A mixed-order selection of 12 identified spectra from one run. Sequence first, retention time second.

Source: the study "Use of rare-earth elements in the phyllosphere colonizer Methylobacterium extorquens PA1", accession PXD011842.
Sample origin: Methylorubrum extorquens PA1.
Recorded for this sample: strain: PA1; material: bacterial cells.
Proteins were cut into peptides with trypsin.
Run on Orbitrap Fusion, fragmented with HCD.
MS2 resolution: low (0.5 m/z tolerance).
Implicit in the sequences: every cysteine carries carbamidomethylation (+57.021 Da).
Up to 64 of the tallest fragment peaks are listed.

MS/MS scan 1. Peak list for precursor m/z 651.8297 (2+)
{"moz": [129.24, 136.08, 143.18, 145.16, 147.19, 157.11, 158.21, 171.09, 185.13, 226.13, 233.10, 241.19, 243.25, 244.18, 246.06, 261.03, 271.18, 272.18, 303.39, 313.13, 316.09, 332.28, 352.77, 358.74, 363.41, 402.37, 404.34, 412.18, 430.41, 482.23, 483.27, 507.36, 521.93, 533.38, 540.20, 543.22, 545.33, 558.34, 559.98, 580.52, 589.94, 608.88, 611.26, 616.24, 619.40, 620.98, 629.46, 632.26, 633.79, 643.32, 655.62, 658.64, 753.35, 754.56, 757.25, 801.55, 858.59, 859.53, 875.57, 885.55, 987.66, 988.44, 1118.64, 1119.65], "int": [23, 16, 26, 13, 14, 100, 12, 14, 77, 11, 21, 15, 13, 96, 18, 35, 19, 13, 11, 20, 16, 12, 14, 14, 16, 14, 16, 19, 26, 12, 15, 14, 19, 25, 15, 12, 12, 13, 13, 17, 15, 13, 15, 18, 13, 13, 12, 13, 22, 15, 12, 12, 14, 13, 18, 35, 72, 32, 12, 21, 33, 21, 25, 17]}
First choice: AIMEGGWQSVPK
Match probability: 99%
Peaks accounted for: 129.24 y1-H2O; 147.19 y1; 157.11 a2; 185.13 b2; 244.18 y2; 430.41 y4; 558.34 y5; 559.98 y10²⁺; 801.55 y7; 858.59 y8; 859.53 y8 13C; 987.66 y9; 1118.64 y10; 1119.65 y10 13C
tR = 52.5 min

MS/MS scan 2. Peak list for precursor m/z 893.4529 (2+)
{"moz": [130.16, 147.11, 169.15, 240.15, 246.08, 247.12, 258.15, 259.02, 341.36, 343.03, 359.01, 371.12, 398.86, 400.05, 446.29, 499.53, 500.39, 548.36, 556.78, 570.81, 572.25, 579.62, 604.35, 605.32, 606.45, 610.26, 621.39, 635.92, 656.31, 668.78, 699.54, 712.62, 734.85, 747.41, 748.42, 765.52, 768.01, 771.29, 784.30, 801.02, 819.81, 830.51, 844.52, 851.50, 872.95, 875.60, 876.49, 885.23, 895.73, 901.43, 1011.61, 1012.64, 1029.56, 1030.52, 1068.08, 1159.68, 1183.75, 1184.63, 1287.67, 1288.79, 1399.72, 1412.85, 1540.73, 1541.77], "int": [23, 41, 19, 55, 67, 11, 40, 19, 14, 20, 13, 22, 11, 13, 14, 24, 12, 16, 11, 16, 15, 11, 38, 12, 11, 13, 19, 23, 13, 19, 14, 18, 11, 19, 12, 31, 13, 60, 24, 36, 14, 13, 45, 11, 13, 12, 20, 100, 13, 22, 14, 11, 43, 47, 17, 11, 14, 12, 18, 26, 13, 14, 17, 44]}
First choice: VSALQEEPGRDGTAEVK
Match probability: 99%
Peaks accounted for: 130.16 y1-NH3; 147.11 y1; 169.15 b2-H2O; 240.15 b3-H2O; 246.08 y2; 258.15 b3; 371.12 b4; 446.29 y4; 604.35 y6; 605.32 y6 13C; 610.26 b6-H2O; 699.54 y13-H2O²⁺; 875.60 y8; 1029.56 y10; 1287.67 y12; 1540.73 b15
tR = 28.7 min

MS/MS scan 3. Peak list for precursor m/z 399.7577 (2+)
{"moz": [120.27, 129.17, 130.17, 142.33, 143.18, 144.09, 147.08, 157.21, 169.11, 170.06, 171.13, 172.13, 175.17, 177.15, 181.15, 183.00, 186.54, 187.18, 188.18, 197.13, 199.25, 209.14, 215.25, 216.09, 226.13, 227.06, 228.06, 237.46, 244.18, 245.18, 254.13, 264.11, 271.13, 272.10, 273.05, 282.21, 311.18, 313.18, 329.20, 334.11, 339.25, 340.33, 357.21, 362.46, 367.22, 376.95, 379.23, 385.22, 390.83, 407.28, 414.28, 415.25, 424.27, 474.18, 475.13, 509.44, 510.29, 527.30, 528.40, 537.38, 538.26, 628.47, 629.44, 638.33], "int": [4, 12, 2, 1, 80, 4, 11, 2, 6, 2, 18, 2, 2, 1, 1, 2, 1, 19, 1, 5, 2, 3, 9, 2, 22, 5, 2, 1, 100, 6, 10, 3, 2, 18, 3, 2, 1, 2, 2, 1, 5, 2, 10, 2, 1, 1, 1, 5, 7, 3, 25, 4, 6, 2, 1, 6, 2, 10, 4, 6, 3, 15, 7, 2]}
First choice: GLTIGIPK
Match probability: 99%
Peaks accounted for: 129.17 y1-H2O; 143.18 a2; 147.08 y1; 171.13 b2; 226.13 y2-H2O; 244.18 y2 or a3; 254.13 b3-H2O; 272.10 b3; 339.25 y3-H2O; 357.21 y3; 385.22 b4; 414.28 y4; 415.25 y4 13C; 424.27 b5-H2O; 527.30 y5; 528.40 y5 13C; 537.38 b6-H2O; 628.47 y6; 629.44 y6 13C
tR = 51.1 min

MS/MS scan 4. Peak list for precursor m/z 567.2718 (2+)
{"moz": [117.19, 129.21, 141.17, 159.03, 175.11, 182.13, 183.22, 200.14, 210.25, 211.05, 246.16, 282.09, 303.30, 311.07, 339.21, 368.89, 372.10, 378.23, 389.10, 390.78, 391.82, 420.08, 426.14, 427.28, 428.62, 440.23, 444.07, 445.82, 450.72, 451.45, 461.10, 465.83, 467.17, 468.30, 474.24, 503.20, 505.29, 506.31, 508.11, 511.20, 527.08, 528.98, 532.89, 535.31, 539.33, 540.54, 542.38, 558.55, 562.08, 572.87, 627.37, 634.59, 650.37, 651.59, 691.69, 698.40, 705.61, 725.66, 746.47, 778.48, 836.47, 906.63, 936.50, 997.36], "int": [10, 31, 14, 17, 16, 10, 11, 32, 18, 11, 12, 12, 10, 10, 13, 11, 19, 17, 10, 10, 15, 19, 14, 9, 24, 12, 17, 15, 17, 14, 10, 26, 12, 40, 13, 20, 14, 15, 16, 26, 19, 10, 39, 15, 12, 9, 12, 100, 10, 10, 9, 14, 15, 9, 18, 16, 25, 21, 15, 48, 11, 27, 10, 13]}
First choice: QVGASADMAQR
Match probability: 99%
Peaks accounted for: 175.11 y1; 200.14 a2; 210.25 b2-H2O; 303.30 y2; 311.07 y5²⁺; 339.21 b4-NH3; 505.29 y4; 558.55 precursor-H2O²⁺; 778.48 y7; 906.63 y9
tR = 19.8 min

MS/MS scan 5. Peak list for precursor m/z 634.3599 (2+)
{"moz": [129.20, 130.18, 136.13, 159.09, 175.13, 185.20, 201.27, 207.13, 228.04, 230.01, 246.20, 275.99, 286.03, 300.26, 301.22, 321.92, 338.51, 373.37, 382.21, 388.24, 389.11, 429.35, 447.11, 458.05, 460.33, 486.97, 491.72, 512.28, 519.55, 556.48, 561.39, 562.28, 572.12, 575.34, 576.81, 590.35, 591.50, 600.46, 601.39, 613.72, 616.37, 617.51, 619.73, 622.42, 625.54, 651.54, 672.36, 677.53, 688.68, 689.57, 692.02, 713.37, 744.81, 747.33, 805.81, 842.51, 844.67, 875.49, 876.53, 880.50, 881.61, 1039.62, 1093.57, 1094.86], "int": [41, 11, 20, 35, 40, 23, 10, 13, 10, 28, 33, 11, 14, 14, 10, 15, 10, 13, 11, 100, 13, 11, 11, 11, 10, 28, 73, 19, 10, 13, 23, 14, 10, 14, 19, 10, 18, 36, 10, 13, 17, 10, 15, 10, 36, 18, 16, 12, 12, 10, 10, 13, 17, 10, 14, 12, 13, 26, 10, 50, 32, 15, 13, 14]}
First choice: GVELRIPDAAAR
Match probability: 99%
Peaks accounted for: 129.20 a2; 175.13 y1; 246.20 y2; 286.03 b3; 388.24 y4; 389.11 y4 13C; 491.72 y9²⁺; 556.48 y10²⁺; 600.46 y6; 601.39 y6 13C; 625.54 precursor-H2O²⁺; 713.37 y7; 880.50 b8; 881.61 b8 13C; 1093.57 b11
tR = 45.8 min

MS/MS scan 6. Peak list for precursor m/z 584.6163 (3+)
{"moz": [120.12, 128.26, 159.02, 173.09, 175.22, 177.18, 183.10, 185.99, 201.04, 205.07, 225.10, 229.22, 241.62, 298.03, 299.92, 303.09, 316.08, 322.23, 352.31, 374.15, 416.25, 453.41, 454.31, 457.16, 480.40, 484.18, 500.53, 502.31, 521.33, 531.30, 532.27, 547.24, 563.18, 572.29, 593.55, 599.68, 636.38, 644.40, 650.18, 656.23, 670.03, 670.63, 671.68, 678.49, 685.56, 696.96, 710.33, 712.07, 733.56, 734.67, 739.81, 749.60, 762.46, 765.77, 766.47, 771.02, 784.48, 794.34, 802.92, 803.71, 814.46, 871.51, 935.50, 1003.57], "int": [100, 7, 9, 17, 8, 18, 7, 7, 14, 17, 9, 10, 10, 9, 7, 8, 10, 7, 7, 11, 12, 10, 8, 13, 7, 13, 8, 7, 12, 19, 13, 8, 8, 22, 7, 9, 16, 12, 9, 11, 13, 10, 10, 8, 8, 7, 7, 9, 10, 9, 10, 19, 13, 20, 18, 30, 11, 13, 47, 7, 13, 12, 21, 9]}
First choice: FGQFSHLWIDM(+15.99)AQR
Match probability: 99%
Peaks accounted for: 120.12 immonium F; 159.02 immonium W; 175.22 y1; 177.18 a2; 205.07 b2; 303.09 y2; 374.15 y3; 480.40 b4; 502.31 b8²⁺; 521.33 y4; 593.55 y9²⁺; 636.38 y5; 710.33 y11²⁺; 802.92 y13²⁺; 935.50 y7; 1003.57 b8
tR = 63.8 min

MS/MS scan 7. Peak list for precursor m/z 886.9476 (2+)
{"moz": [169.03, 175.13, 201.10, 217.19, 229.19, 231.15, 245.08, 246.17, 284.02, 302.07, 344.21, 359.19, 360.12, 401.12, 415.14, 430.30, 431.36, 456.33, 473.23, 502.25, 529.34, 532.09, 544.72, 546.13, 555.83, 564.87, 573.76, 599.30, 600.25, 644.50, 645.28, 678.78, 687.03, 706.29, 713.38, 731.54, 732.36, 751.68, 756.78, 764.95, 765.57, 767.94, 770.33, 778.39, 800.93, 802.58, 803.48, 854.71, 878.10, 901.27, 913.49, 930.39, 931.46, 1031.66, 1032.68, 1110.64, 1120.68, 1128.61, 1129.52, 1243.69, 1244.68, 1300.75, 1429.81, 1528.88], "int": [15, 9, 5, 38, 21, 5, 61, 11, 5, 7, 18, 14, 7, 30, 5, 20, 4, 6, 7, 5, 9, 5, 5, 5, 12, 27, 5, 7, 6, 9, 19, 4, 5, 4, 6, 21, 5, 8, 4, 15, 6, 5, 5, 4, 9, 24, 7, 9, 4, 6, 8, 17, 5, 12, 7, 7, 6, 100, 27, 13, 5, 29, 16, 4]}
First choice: LMVEGDPTQASDVALAR
Match probability: 99%
Peaks accounted for: 175.13 y1; 217.19 a2; 229.19 y2-NH3; 245.08 b2; 344.21 b3; 359.19 y3; 430.30 y4; 431.36 y4 13C; 473.23 b4; 502.25 a5; 529.34 y5; 555.83 y11-H2O²⁺; 564.87 y11²⁺; 644.50 y6; 645.28 b6; 713.38 y7-H2O; 731.54 y7; 732.36 y7 13C; 764.95 y15²⁺; 802.58 y8; 803.48 y8 13C; 878.10 precursor-H2O²⁺; 913.49 y9-NH3; 930.39 y9; 931.46 y9 13C; 1031.66 y10; 1032.68 y10 13C; 1110.64 y11-H2O; 1128.61 y11; 1243.69 y12; 1300.75 y13; 1429.81 y14; 1528.88 y15
tR = 60.6 min

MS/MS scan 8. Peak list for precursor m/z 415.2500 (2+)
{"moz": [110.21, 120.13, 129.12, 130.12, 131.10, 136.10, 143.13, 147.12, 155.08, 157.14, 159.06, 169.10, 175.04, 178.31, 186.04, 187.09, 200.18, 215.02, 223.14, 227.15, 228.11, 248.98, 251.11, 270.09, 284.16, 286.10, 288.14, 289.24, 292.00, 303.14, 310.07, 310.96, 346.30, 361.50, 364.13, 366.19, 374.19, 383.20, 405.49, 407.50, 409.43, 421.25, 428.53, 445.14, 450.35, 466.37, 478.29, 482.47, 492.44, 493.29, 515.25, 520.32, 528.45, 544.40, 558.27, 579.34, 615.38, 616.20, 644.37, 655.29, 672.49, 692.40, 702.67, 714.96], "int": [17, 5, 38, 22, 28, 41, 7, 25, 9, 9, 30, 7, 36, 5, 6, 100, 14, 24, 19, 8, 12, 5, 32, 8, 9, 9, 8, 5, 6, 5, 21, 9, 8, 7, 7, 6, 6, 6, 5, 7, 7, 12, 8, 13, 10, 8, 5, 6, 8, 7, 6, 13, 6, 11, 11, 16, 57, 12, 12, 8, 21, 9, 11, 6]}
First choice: HLIGVYK
Match probability: 99%
Peaks accounted for: 129.12 y1-H2O; 136.10 immonium Y; 147.12 y1; 223.14 a2; 251.11 b2; 310.07 y2; 346.30 b3-H2O; 364.13 b3; 421.25 b4; 466.37 y4; 520.32 b5; 579.34 y5; 692.40 y6
tR = 22.8 min

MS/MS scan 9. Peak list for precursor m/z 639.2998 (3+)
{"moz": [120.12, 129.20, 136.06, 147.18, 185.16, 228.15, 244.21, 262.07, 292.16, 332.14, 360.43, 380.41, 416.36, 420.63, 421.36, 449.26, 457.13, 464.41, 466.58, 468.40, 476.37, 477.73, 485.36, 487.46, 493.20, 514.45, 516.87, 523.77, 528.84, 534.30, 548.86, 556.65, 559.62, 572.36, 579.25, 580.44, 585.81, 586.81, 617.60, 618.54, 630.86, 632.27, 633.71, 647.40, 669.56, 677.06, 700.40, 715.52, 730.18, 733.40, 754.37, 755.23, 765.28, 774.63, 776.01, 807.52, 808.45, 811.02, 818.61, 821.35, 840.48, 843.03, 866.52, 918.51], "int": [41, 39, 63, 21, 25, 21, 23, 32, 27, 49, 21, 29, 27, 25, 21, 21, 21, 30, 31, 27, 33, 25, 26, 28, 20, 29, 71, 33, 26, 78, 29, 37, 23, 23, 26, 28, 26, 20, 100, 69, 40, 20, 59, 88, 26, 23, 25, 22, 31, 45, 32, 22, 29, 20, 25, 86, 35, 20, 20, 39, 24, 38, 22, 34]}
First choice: FKEVNEAYQCLSDGQK
Match probability: 99%
Peaks accounted for: 120.12 immonium F; 129.20 y1-H2O; 136.06 immonium Y; 147.18 y1; 332.14 y3; 468.40 y8²⁺; 534.30 y5; 633.71 precursor-H2O³⁺; 647.40 y6; 807.52 y7; 808.45 y7 13C; 818.61 b7; 821.35 b14²⁺ or y14²⁺
tR = 42.8 min

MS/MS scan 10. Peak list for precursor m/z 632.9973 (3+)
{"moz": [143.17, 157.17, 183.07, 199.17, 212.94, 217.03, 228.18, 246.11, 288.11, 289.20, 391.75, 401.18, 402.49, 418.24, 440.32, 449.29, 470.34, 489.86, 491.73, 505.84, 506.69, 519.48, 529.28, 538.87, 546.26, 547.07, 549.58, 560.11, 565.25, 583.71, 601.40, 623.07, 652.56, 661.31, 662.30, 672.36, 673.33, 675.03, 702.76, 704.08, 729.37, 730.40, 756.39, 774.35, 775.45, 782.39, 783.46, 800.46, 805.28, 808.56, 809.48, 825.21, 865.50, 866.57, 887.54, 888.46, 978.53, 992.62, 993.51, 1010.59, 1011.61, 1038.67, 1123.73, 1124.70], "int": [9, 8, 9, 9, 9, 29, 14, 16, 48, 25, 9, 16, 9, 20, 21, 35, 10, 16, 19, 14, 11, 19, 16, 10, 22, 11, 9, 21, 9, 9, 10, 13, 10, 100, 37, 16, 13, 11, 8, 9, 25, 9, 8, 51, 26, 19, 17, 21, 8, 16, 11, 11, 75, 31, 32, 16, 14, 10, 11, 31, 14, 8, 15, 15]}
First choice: ETVGRADAPILIDQEGGR
Match probability: 99%
Peaks accounted for: 157.17 y1-H2O; 289.20 y3; 418.24 y4; 440.32 b9-H2O²⁺; 449.29 b9²⁺; 505.84 b10²⁺; 529.28 y5-NH3; 546.26 y5; 547.07 y5 13C; 549.58 y10²⁺; 661.31 y6; 662.30 y6 13C; 729.37 b7; 730.40 b7 13C; 756.39 y7-H2O or y14²⁺; 774.35 y7; 775.45 y7 13C; 782.39 b8-H2O; 800.46 b8; 805.28 b15²⁺; 887.54 y8; 888.46 y8 13C; 1010.59 b10; 1011.61 b10 13C; 1123.73 b11
tR = 47.7 min

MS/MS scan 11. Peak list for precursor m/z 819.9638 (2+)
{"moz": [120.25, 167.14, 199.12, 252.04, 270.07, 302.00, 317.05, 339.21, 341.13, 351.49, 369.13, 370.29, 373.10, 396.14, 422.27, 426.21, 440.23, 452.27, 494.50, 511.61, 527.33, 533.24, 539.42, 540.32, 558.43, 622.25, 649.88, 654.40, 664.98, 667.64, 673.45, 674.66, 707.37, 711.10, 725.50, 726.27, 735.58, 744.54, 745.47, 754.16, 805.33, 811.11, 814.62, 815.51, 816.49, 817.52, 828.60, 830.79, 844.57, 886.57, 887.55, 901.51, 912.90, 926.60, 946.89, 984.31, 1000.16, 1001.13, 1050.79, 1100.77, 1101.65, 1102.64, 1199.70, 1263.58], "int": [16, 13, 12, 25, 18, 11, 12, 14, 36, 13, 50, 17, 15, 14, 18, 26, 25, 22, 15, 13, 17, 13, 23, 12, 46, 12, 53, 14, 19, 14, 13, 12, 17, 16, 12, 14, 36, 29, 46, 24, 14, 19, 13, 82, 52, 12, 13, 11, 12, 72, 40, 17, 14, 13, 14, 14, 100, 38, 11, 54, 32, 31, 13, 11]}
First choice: GLPTAVTLAAADGALAAR
Match probability: 99%
Peaks accounted for: 369.13 b4; 370.29 b4 13C; 422.27 b5-H2O; 440.23 b5; 539.42 b6; 558.43 y6; 673.45 y7; 725.50 a8; 744.54 y8; 811.11 precursor-H2O²⁺; 815.51 y9; 816.49 y9 13C; 886.57 y10; 887.55 y10 13C; 1100.77 y12; 1101.65 y12 13C; 1199.70 y13
tR = 76.6 min

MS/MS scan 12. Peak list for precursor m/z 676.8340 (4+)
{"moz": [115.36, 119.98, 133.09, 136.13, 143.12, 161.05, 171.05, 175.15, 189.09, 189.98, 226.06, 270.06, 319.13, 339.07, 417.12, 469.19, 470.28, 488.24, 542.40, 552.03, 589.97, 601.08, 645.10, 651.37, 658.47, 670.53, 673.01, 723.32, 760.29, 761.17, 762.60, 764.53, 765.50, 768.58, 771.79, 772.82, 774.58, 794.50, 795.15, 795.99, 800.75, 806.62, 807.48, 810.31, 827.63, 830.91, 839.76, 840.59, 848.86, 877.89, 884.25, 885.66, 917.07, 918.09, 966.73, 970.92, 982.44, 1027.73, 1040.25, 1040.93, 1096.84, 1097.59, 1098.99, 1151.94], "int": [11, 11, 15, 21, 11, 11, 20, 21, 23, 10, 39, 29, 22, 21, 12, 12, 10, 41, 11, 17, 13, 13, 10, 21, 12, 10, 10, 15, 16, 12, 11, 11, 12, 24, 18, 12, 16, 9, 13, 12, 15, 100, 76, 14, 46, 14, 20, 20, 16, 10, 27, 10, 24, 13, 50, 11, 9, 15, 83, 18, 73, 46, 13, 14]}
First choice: TSVPQIFVGDRHVGGCDDLYALER
Match probability: 99%
Peaks accounted for: 119.98 immonium F; 136.13 immonium Y; 161.05 a2; 171.05 b2-H2O; 175.15 y1; 189.09 b2; 270.06 b3-H2O; 417.12 y3; 488.24 y4; 601.08 b11²⁺; 651.37 y5; 764.53 y6; 806.62 y21³⁺; 830.91 y14²⁺; 839.76 y22³⁺; 917.07 y16²⁺; 966.73 y17²⁺; 970.92 b18²⁺; 1027.73 b19²⁺; 1040.25 y18²⁺; 1096.84 y19²⁺
tR = 67.8 min